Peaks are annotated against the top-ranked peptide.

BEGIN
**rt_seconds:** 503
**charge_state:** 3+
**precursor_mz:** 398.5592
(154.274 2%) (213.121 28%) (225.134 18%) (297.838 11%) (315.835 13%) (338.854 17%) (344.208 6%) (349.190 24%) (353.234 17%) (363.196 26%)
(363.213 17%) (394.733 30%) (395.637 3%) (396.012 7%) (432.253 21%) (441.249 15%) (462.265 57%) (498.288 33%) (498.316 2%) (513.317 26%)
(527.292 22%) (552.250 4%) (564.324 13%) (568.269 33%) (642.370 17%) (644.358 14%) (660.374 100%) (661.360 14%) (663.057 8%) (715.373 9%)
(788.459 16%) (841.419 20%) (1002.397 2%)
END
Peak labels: 363.20 is y3, 394.73 is y7^2, 462.27 is y4, 715.37 is b6-NH3, 788.46 is y7
Candidate peptides:
1. YNKKPTVTSR (0.90)
Modifications: none; Molecular formula: C52H88N16O16; Bond coverage: 3 of 9; Measured neutral mass: 1192.656 Da; Order taken from the database: Y1-K3, K4-T6, T8-R10

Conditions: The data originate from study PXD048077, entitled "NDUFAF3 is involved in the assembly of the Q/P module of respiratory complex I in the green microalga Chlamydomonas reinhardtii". Taxonomy: Chlamydomonas reinhardtii. Experimental condition: material: purified mitochondria; extract: immunoprecipitation eluate. Cleavage enzyme: trypsin. The peptides were measured on Q Exactive.